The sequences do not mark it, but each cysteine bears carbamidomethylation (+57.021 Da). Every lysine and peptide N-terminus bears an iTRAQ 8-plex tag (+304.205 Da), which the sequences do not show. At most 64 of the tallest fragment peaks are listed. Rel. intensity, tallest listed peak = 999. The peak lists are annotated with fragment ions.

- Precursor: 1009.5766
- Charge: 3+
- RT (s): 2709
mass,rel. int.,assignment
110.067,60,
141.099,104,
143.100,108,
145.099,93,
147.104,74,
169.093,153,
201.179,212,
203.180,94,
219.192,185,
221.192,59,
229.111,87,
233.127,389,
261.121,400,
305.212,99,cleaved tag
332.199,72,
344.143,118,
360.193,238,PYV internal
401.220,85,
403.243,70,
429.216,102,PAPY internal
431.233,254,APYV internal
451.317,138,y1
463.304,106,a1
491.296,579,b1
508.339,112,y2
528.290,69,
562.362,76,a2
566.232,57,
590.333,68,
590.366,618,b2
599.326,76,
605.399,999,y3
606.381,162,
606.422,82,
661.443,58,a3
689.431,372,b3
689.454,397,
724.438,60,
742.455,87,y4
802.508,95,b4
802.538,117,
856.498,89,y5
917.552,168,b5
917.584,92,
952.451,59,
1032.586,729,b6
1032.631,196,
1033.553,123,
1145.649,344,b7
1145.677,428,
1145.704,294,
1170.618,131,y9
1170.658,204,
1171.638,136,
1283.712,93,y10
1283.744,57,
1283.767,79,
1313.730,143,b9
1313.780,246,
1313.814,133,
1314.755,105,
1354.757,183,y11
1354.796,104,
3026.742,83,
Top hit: WVVIDDLPAPYVAIGGAENHPGK, almost certain
PTMs: only the fixed ones
Elemental formula: C126[13C]14H216N34[15N]2O38
Error: +19.6 ppm
Matched intensity: 50%
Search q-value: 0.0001
Measured neutral mass: 3025.708 Da

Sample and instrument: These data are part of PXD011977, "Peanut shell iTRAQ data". The sample comes from Arachis hypogaea. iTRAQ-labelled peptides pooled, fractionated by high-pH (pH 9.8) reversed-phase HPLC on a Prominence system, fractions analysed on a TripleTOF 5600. Recorded for this sample: run type: fraction series; material: shell; extract: high-pH reversed-phase peptide fraction; itraq channels: mixed treatment conditions. The peptides come from proteins digested with trypsin. Mass spectrometer used: TripleTOF 5600.